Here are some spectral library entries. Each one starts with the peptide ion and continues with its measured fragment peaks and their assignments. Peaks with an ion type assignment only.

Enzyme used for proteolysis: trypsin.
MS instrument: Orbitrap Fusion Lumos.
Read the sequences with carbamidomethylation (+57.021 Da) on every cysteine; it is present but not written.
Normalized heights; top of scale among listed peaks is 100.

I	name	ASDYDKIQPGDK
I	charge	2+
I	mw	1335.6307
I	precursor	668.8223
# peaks
129.101 [100][y1-H2O]  130.085 [15][y1-NH3]  136.074 [23][immonium Y]  147.111 [21][y1]  244.127 [14][y2-H2O]
256.090 [14][b3-H2O]  262.138 [10][y2]  274.101 [11][b3]  319.158 [12][y3]  416.210 [87][y4]
526.256 [18][y5-H2O]  527.242 [17][y5-NH3]  785.439 [12][y7]  900.470 [11][y8]
Probability correct: 99%

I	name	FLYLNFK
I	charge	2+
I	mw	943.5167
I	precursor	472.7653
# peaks
120.080 [100][immonium F]  129.102 [12][y1-H2O]  130.086 [5][y1-NH3]  136.076 [35][immonium Y]  147.112 [11][y1]
228.134 [7][internal-LN]  233.164 [58][a2]  234.123 [8][internal-NF-CO]  261.159 [9][b2]  262.118 [3][internal-NF]
276.171 [3][y2-H2O]  277.155 [19][y2-NH3]  294.182 [24][y2]  375.204 [3][internal-LNF]  391.197 [34][y3-NH3]
408.224 [31][y3]  503.300 [3][y4-H2O]  504.282 [6][y4-NH3]  521.308 [24][y4]  538.266 [5][internal-YLNF]
667.345 [3][y5-NH3]  684.369 [72][y5]  797.453 [19][y6]
Probability correct: 99%

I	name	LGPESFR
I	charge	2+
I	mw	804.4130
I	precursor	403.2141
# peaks
120.080 [78][immonium F]  153.102 [12][b2-H2O]  175.119 [90][y1]  409.218 [46][y3]  520.245 [26][y4-H2O]
538.262 [74][y4]  635.311 [100][y5]  692.334 [87][y6]
Probability correct: 95%

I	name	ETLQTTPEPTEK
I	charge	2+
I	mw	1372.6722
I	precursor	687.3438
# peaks
129.101 [13][y1-H2O]  147.112 [14][y1]  203.102 [10][a2]  213.086 [30][b2-H2O]  231.096 [11][b2]
258.144 [9][y2-H2O]  310.139 [8][internal-TPE-H2O]  326.171 [18][b3-H2O]  328.150 [8][internal-TPE]  343.197 [8][internal-TLQ]
456.245 [19][y4-H2O]  474.256 [100][y4]  603.294 [8][y5]  700.351 [90][y6]  902.447 [42][y8]
1013.475 [30][y9-NH3]  1030.501 [10][y9]
Probability correct: 99%

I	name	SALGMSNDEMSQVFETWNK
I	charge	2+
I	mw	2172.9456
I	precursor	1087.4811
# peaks
159.076 [15][b2]  159.092 [15][immonium W]  216.098 [13][internal-SQ]  244.129 [12][y2-NH3]  254.150 [22][b3-H2O]
261.156 [62][y2]  272.162 [16][b3]  277.119 [11][internal-FE]  288.134 [15][internal-TW]  311.173 [20][b4-H2O]
315.167 [14][internal-SQV]  317.110 [16][internal-SND]  329.183 [38][b4]  378.168 [15][internal-FET]  447.236 [53][y3]
548.283 [82][y4]  659.315 [13][y5-H2O]  677.325 [52][y5]  748.336 [48][y12-H2O 2+]  806.377 [12][y6-H2O]
824.395 [100][y6]  923.463 [45][y7]  1034.496 [12][y8-NH3]  1051.521 [12][y8]  1138.552 [57][y9]
1269.597 [41][y10]  1398.643 [25][y11]  1513.664 [18][y12]  1714.754 [15][y14]
Probability correct: 99%